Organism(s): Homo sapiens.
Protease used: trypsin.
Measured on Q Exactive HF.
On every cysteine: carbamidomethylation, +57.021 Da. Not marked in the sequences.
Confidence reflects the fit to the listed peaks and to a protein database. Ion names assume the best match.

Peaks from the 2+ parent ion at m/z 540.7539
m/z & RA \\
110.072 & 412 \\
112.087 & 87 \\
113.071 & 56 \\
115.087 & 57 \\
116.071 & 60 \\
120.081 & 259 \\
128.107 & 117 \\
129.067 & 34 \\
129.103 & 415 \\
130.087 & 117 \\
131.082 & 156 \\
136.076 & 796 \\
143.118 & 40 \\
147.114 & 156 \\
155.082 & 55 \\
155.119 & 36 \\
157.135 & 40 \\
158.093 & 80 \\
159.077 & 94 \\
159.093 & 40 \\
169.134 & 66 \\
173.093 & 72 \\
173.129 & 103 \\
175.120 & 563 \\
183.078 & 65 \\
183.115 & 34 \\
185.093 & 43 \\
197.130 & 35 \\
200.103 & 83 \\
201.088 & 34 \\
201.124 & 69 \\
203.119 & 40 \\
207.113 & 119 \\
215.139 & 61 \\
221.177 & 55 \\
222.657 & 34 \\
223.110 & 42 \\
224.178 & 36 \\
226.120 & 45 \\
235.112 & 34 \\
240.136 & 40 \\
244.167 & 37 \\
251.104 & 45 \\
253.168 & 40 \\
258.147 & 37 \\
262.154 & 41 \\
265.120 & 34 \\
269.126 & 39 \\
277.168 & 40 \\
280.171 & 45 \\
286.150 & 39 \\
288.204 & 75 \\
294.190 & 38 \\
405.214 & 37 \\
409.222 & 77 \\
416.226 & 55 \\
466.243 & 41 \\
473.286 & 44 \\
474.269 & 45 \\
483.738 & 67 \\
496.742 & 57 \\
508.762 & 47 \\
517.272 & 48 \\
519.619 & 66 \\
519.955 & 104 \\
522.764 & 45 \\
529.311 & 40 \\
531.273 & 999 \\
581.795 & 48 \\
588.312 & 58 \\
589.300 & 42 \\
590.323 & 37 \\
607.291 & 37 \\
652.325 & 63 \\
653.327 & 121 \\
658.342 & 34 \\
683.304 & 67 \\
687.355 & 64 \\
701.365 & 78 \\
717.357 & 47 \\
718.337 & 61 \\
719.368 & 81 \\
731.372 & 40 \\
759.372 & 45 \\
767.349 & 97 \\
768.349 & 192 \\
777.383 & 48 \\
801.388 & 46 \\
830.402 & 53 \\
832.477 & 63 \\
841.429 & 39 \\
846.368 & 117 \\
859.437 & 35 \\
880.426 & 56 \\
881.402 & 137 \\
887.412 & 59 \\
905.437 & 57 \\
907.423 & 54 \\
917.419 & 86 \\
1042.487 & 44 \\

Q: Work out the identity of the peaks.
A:
175.120 → y1 +R
262.154 → y2 +S
416.226 → y4 +PG
529.311 → y5 +L
701.365 → y7 +GD
830.402 → y8 +E
251.104 → b2 +YS
158.093 → y1-NH3
223.110 → a2
112.087 → immonium R-NH3
136.076 → immonium Y

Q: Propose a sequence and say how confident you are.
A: YSEGDLPGSR
P(correct): 99%

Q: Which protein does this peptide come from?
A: Intraflagellar transport protein 70B (IFT70B, Q8N4P2), residues 124 to 133; it is shared, with other genes numbering 1.

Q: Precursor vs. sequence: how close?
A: m/z calculated: 540.7515. Resulting error: +4.5 ppm.